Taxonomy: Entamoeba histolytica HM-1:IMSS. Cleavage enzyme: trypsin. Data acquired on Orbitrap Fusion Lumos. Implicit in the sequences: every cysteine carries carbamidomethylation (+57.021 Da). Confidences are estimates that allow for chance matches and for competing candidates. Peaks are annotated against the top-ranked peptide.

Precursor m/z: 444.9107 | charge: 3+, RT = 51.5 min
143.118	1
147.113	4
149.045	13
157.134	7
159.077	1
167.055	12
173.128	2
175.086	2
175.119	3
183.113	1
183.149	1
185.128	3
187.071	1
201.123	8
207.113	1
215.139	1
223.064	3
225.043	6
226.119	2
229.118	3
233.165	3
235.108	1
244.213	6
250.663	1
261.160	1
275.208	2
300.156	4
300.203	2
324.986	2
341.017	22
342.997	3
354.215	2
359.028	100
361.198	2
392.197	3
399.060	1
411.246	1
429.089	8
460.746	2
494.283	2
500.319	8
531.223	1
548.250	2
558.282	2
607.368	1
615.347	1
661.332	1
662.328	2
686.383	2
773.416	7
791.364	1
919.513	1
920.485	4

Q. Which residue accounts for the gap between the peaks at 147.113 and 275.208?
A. The interval measures 128.095 and matches lysine (K), residue mass 128.095.

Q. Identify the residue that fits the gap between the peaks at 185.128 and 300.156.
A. The separation is 115.028, consistent with aspartate (D) at residue mass 115.027.

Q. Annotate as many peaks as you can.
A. 147.113 -> y1+ +K, 275.208 -> y2+ +K, 500.319 -> y4+ +PQ, 250.663 -> y4++, 615.347 -> y5+ +D, 686.383 -> y6+ +A, 773.416 -> y7+ +S, 920.485 -> y8+ +F, 460.746 -> y8++, 185.128 -> b2+ +LA, 300.156 -> b3+ +D, 157.134 -> a2+

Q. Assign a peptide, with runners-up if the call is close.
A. LADLFSADPQKK
Confidence in the match: 0.99

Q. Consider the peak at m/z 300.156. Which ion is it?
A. Peak at m/z 300.156, assigned b3+: the first 3 residues (LAD), charge 1+.

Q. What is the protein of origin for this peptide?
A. PIWI, putative (EHI_125650, C4LVV2), residues 329 to 340.